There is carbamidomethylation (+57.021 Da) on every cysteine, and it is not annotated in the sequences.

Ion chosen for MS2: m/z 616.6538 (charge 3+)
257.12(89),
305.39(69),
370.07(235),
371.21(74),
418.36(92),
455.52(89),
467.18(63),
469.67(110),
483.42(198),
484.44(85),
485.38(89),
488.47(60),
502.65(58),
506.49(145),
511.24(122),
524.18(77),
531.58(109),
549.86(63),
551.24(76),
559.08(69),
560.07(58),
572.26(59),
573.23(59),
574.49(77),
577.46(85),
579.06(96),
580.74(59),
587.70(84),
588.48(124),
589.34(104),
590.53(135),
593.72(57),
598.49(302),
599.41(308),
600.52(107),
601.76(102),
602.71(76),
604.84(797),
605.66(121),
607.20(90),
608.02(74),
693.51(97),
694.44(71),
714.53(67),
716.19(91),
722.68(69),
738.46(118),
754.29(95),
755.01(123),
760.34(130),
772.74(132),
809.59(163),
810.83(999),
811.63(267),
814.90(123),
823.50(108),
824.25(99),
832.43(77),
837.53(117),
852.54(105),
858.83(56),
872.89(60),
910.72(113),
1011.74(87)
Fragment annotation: {"305.39": "y3 +TGK", "418.36": "y4 +L", "531.58": "y5 +L", "809.59": "y7 +DY", "910.72": "y8 +T", "1011.74": "y9 +T", "506.49": "y9++", "693.51": "y12++ +FQV", "738.46": "b6", "837.53": "b7 +V", "716.19": "b12++", "772.74": "b13++ +L"}
Best candidate: LADYFQVTTDYLLTGK (prob. 99%)
Mods: none; Calculated monoisotopic mass: 1846.9353 Da; Precursor mass error: +2.3 ppm; Share of listed intensity explained: 16%; Cleavages seen: 8 of 15; Source protein: HTH-type transcriptional regulator Xre (xre, P23789); Protein positions: 47-62; Species: Bacillus subtilis

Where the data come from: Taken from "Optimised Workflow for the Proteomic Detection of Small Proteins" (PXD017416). The origin of the sample is Bacillus subtilis subsp. subtilis str. 168. The peptides result from digestion with trypsin. Acquired with CID fragmentation. Expect fragment mass errors of up to 0.5 m/z.